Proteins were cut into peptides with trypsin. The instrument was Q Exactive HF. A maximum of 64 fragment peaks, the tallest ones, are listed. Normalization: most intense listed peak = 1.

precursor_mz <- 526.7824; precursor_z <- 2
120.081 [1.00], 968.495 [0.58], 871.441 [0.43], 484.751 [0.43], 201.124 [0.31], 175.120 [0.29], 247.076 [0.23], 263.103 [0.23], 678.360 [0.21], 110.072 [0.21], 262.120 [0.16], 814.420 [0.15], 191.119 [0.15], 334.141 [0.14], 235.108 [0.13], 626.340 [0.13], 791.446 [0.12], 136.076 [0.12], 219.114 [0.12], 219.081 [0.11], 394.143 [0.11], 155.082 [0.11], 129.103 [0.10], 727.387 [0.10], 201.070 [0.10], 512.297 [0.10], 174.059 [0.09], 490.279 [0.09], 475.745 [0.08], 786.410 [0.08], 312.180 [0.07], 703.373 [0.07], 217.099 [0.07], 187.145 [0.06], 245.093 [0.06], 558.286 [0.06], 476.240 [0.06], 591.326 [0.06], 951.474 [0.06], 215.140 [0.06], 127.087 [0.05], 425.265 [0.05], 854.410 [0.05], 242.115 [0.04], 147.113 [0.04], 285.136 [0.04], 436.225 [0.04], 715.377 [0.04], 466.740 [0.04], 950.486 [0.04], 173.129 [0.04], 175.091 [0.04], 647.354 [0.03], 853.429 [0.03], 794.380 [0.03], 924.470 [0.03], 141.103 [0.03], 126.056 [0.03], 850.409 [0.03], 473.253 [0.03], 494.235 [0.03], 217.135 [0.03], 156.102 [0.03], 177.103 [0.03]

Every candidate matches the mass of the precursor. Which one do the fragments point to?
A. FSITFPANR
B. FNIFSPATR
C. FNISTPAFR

It is C, FNISTPAFR. Matches (b and y ions) = 2 for A, 4 for B and 6 for C.

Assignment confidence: 0.99
Peak annotations:
immonium F	120.081
y1	175.120
b2-NH3	245.093
b2	262.120
y4-NH3	473.253
y4	490.279
y5	591.326
y6	678.360
y7	791.446